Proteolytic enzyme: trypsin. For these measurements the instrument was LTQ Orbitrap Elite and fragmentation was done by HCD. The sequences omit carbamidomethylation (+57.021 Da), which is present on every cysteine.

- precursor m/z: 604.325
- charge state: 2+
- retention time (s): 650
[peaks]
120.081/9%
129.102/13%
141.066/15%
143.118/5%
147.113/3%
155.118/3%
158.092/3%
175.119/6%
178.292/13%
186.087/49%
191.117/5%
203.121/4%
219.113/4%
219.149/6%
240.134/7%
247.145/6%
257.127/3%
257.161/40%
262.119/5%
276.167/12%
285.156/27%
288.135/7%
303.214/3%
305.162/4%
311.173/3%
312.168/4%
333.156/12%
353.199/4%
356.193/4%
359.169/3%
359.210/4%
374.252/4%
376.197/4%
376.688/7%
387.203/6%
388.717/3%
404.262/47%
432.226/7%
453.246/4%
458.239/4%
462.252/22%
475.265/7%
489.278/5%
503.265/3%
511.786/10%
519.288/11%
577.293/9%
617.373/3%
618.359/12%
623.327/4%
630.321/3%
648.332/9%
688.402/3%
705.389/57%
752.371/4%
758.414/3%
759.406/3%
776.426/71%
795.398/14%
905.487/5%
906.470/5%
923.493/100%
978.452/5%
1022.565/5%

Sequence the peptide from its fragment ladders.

The precursor at m/z 604.325 with charge 2+ has a neutral mass of 1206.635 Da.

From a start of water plus a proton (19.018), the y ions read from the C-terminal end:
y1 147.113: +128.095 = K
y2 303.214: +156.101 = R
y3 404.262: +101.048 = T
y4 519.288: +115.026 = D
y5 618.359: +99.071 = V
y6 705.389: +87.030 = S
y7 776.426: +71.037 = A
y8 923.493: +147.067 = F
y9 1022.565: +99.072 = V
Between the last y ion and the whole peptide (MH+): 185.08 = perhaps A + N, or G + Q (order unknown)

b series (read from the N-terminus; start 1.007, a proton):
b ion 186.087: +185.080 = perhaps A + N, or G + Q (order unknown)
b ion 285.156: +99.069 = V
b ion 432.226: +147.070 = F
b ion 503.265: +71.039 = A

Partial sequence: (185.080 Da)VFASVDTRK.

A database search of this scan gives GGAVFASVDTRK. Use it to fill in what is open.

GGA accounts for the 185.080 gap (calc. 185.080).
Its calculated mass is 1206.636 Da, and the precursor gives 1206.635.

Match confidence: almost certain, 99%
What each peak is:
| m/z | ion |
|---|---|
| 923.49 | y8 |
| 776.43 | y7 |
| 705.39 | y6 |
| 186.09 | b3 |
| 404.26 | y3 |
| 257.16 | a4 |
| 285.16 | b4 |
| 462.25 | y8++ |
| 129.10 | y1-H2O |
| 618.36 | y5 |
| 519.29 | y4 |
| 511.79 | y9++ |
| 120.08 | immonium F |
| 475.27 | a6 |
| 432.23 | b5 |
| 247.15 | internal VF |
| 219.15 | internal VF-CO |
| 905.49 | y8-H2O |
| 906.47 | y8-NH3 |
| 1022.57 | y9 |
| 191.12 | internal FA-CO |
| 453.25 | y8-H2O++ |
| 353.20 | y6++ |
| 219.11 | internal FA |
| 147.11 | y1 |
| 303.21 | y2 |
| 759.41 | y7-NH3 |
| 388.72 | y7++ |
| 158.09 | a3 |
| 503.27 | b6 |
| 758.41 | y7-H2O |